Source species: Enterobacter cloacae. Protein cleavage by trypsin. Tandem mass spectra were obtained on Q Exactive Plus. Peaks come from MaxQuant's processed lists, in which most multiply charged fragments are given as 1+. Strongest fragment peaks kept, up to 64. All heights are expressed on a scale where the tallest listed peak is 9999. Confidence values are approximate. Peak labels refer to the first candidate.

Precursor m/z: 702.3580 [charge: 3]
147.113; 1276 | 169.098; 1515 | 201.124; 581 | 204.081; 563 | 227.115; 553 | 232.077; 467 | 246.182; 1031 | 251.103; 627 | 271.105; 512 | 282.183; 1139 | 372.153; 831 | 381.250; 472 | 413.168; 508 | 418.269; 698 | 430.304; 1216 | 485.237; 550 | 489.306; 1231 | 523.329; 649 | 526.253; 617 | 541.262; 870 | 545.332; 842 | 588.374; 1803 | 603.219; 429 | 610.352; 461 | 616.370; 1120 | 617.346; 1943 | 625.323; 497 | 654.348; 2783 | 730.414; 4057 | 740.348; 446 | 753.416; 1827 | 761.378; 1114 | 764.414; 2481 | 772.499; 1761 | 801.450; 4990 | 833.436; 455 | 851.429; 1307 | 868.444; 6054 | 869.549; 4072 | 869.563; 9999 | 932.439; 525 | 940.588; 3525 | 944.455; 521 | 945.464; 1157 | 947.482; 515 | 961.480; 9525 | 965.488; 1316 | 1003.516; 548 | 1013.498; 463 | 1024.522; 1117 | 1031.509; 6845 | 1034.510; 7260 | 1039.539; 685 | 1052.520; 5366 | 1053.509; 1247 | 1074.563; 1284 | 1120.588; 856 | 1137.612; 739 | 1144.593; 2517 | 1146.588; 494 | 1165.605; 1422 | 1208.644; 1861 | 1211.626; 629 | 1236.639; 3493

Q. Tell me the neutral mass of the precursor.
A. 2104.052 Da, obtained as 3 × (m/z − 1.00728).

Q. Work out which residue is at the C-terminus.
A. K, lysine.

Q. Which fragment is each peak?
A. {"y1": 147.113, "int C[Carbamidomethyl]A-CO": 204.081, "int C[Carbamidomethyl]A": 232.077, "y2": 246.182, "int ANAD": 372.153, "int PDAE": 413.168, "y4": 430.304, "int PDAEL": 526.253, "b5": 541.262, "y5": 545.332, "y6": 616.370, "int PDAELV": 625.323, "b6": 654.348, "y7": 730.414, "b7": 753.416, "y8": 801.450, "b8": 868.444, "y9-NH3": 944.455, "y9": 961.480, "a9": 1003.516, "b9-H2O": 1013.498, "b9": 1031.509, "y10": 1074.563, "b10": 1144.593}

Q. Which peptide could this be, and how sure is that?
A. KPDAELVDYLC[Carbamidomethyl]ANADAIVK
Reliability: firm

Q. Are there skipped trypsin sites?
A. None.

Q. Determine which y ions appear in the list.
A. y1, y2, y4, y5, y6, y7, y8, y9 and y10.

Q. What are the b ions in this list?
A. b5, b6, b7, b8, b9 and b10.